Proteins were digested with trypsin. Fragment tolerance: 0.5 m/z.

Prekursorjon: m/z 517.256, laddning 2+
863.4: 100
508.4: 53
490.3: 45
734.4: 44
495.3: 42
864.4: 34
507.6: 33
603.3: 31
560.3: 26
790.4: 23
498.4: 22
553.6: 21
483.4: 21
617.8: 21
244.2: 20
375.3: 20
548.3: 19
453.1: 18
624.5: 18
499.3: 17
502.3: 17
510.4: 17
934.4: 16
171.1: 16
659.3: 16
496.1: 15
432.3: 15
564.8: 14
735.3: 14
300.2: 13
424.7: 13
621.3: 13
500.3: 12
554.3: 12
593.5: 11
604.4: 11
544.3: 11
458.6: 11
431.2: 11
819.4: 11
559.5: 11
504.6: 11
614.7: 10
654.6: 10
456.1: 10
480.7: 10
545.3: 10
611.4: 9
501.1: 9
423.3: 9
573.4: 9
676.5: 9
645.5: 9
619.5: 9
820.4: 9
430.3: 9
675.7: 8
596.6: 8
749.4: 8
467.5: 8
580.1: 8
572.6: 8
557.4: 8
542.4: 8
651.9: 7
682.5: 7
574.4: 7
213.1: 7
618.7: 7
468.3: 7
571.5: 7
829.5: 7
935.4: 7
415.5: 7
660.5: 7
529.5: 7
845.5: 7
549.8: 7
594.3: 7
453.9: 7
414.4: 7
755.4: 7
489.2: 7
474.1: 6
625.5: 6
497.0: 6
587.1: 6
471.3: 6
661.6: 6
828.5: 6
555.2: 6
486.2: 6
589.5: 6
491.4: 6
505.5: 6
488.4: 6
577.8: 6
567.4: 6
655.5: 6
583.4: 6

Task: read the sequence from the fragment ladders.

The 2+ precursor ion, m/z 517.256, has neutral mass 1032.497 Da.

Take water plus a proton (19.018) as the start and read the y series from the C-terminus:
y2 244.2: +225.2 = maybe K/Q + P; order not shown
y3 375.3: +131.1 = M
y4 490.3: +115.0 = D
y5 603.3: +113.0 = L/I
y6 734.4: +131.1 = M
y7 863.4: +129.0 = E
y8 934.4: +71.0 = A
Delta (MH+ - last y): 99.1 = V

From the N-terminus, the b series, with one proton (1.007) as its origin:
b2 171.1: +170.1 = maybe A + V, or G + L/I; order not shown
b3 300.2: +129.1 = E
b4 431.2: +131.0 = M
b5 544.3: +113.1 = L/I
b6 659.3: +115.0 = D
b7 790.4: +131.1 = M
Going from the last b ion to the whole peptide (MH+ minus water): 225.1 = maybe K/Q + P; order not shown

What the steps support is VAEMLDM[225.2]; they leave the rest open. Any L could be I.

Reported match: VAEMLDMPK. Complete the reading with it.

225.2: PK, 225.148 by calculation
Total: 1032.498 Da calculated, 1032.497 Da from the precursor.

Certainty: almost certain
Identified fragments: 171.1 b2, 244.2 y2, 300.2 b3, 375.3 y3, 431.2 b4, 432.3 y7^2, 490.3 y4, 491.4 y4 13C, 508.4 precursor-18^2, 544.3 b5, 603.3 y5, 604.4 y5 13C, 659.3 b6, 660.5 b6 13C, 734.4 y6, 735.3 y6 13C, 790.4 b7, 845.5 y7-18, 863.4 y7, 864.4 y7 13C, 934.4 y8, 935.4 y8 13C